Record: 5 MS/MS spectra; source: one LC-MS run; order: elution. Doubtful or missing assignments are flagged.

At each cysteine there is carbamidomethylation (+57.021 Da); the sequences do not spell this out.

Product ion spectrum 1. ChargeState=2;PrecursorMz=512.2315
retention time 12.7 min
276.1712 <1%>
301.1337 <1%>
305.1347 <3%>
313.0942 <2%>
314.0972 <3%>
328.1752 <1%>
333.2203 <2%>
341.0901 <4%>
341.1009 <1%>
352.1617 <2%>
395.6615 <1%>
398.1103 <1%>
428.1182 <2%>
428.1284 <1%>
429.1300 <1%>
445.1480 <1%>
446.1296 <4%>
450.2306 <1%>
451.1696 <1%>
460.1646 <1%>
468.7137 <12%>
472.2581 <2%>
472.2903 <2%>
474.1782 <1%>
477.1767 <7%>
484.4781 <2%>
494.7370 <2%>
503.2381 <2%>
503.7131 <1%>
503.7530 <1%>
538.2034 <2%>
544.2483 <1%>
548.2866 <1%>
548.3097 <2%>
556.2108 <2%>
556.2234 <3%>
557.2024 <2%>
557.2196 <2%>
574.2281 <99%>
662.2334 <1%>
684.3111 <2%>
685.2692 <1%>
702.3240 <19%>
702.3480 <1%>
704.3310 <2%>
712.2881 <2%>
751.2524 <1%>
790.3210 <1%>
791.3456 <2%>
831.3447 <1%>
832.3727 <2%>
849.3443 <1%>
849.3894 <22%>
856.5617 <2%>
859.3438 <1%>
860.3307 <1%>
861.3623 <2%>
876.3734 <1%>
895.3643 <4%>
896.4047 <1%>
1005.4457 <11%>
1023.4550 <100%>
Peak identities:
276.1712 internal-FK
313.0942 internal-PY[Phospho]-CO
341.0901 internal-PY[Phospho]
395.6615 b6²⁺
450.2306 b4
468.7137 y7²⁺
477.1767 y3
503.7131 prec-NH3²⁺
556.2108 y4-H2O
557.2024 y4-NH3
574.2281 y4
684.3111 y5-H2O
702.3240 y5
790.3210 b6
832.3727 y6-NH3
849.3894 y6
859.3438 b7-H2O
860.3307 b7-NH3
1023.4550 prec
Leading candidate: SSFKPY[Phospho]SK (prob. 0.99)

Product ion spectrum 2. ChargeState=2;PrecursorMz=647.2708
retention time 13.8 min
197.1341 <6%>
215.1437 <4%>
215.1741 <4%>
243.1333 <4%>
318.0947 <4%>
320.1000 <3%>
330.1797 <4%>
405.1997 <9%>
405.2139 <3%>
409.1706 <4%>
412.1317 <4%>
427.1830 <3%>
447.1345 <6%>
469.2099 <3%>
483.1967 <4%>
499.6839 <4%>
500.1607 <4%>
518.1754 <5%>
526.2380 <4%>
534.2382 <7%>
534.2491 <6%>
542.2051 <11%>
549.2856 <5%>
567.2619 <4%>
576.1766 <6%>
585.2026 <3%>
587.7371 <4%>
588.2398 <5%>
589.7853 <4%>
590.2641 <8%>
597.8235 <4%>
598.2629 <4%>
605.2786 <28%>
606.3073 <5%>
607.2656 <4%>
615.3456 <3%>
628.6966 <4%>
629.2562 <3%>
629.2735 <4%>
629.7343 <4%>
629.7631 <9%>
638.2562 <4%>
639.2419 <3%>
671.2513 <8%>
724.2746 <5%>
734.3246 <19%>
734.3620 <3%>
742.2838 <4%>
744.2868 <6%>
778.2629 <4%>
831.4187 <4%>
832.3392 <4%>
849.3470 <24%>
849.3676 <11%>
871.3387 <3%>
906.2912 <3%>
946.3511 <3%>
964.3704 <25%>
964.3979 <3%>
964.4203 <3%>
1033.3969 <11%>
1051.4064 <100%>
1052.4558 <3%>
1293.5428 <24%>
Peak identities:
243.1333 b2
318.0947 internal-SDD
405.1997 y3
427.1830 b4-H2O
447.1345 internal-SDDE
534.2382 y4
542.2051 b5-H2O
588.2398 y5-NH3
605.2786 y5
638.2562 prec-H2O²⁺
671.2513 b6-H2O
734.3246 y6
742.2838 b7-H2O
849.3470 y7
871.3387 b8-H2O
946.3511 y8-H2O
964.3704 y8
1033.3969 y9-H2O
1051.4064 y9
Leading candidate: EISDDEAEEEK (prob. 0.99)

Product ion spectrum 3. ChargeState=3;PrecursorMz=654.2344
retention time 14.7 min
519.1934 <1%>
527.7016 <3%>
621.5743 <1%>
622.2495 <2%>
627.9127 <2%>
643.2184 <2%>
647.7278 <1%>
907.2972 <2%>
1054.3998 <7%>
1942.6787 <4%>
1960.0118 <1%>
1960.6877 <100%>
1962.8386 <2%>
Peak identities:
519.1934 y7-NH3²⁺
527.7016 y7²⁺
621.5743 prec-H3PO4³⁺
907.2972 b7
1054.3998 y7
1960.6877 prec
Leading candidate: GY[Phospho]DRGYDDRDY[Phospho]YSR (prob. 0.20); or GY[Phospho]DRGYDDRDYY[Phospho]SR (prob. 0.20); or GYDRGY[Phospho]DDRDY[Phospho]YSR (prob. 0.10); or GYDRGY[Phospho]DDRDYY[Phospho]SR (prob. 0.05)

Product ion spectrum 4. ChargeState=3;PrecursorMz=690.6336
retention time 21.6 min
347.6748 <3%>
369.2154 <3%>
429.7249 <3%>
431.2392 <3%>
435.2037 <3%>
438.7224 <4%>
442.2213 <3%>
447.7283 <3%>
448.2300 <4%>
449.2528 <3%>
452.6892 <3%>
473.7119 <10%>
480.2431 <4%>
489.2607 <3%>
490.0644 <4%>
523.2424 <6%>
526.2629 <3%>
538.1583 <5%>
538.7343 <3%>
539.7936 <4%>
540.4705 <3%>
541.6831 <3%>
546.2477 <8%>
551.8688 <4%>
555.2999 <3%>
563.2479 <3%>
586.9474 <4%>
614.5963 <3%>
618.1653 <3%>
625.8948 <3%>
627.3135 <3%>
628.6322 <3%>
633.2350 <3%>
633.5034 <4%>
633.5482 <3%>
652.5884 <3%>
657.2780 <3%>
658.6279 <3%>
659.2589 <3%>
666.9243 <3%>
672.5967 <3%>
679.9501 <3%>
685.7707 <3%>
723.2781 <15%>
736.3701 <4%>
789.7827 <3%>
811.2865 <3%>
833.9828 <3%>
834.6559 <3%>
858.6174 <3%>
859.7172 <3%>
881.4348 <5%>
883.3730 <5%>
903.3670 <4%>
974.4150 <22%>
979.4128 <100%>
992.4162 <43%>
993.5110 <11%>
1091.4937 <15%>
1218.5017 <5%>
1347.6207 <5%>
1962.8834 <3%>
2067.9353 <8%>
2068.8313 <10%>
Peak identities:
369.2154 internal-PTAV
447.7283 b9-H3PO4²⁺
452.6892 b8-NH3²⁺
538.1583 internal-PASDS[Phospho]
546.2477 b10²⁺
723.2781 b6
881.4348 y9-H3PO4
903.3670 b8-H2O
974.4150 b9-H2O
979.4128 y9
992.4162 b9
993.5110 b10-H3PO4
1091.4937 b10
1347.6207 y13
Leading candidate: RSSQPS[Phospho]PTAVPASDS[Phospho]PPTK (prob. 0.25); or RSS[Phospho]QPSPTAVPASDS[Phospho]PPTK (prob. 0.10); or RS[Phospho]SQPSPTAVPASDS[Phospho]PPTK (prob. 0.10)

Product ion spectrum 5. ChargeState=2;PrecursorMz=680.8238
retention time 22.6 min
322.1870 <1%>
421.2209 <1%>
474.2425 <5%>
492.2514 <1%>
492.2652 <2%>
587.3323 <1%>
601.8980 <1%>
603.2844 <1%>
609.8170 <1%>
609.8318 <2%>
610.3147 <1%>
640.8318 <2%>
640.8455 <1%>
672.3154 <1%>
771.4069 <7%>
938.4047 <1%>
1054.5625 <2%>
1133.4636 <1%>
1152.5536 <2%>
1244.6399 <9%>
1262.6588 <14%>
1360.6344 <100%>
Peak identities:
322.1870 b3
474.2425 y5
492.2514 b5-H3PO4
587.3323 y6
603.2844 y12-H2O²⁺
672.3154 prec-NH3²⁺
771.4069 y8
938.4047 y9
1054.5625 y11-H3PO4
1152.5536 y11
1360.6344 prec
Leading candidate: HALTS[Phospho]PSLGGQGR (prob. 0.85)

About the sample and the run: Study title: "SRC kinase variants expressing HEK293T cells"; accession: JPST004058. The sample analysed here came from Homo sapiens. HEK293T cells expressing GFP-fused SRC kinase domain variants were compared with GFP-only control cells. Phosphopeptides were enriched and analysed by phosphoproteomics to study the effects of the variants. Digestion of the proteins employed trypsin.